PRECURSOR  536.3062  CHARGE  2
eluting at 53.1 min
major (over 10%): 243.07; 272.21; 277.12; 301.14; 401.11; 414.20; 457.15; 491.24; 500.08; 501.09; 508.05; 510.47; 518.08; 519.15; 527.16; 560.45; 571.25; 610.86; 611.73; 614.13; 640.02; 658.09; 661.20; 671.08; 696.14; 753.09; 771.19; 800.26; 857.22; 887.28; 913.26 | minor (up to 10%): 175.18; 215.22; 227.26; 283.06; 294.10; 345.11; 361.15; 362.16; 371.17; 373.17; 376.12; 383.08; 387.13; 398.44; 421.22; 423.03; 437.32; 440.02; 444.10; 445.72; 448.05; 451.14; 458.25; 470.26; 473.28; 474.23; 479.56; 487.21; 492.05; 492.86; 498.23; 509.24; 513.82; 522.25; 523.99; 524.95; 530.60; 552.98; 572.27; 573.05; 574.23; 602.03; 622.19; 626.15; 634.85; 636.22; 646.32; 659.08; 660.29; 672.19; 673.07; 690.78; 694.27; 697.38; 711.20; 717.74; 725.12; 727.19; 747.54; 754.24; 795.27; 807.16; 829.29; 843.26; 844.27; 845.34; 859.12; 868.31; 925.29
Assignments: y3 +PGK = 301.14 | y4 +L = 414.20 | y5 +S = 501.09 | y6 +L = 614.13 | y7 +G = 671.08 | y8 +E = 800.26 | y9 +L = 913.26 | y9 2+ = 457.15 | b3 +SAL = 272.21 | b4 +E = 401.11 | b6 +GL = 571.25 | b7 +S = 658.09 | b8 +L = 771.19 | b9 +P = 868.31 | b10 +G = 925.29 | b4-H2O = 383.08 | b5-H2O = 440.02 | b6-H2O = 552.98 | b7-H2O = 640.02 | parent-H2O 2+ = 527.16 | b6 iso1 = 572.27 | b7 iso1 = 659.08 | y7 iso1 = 672.19
Ranking:
* SALEGLSLPGK | confident
Mods: none
Molecular formula: C47H82N12O16
Theoretical neutral mass: 1070.5972 Da
Precursor mass error: +0.6 ppm
Matched intensity: 52%
Backbone bonds with an ion: 9 of 10
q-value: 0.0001
Observed mass: 1070.598 Da
Residues the ladder does not order: S1-A2

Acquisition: The sample was digested using trypsin. Fragment spectra were generated by CID and measured on Orbitrap Fusion Lumos. Fragments were measured at unit resolution, so match them within 0.5 m/z.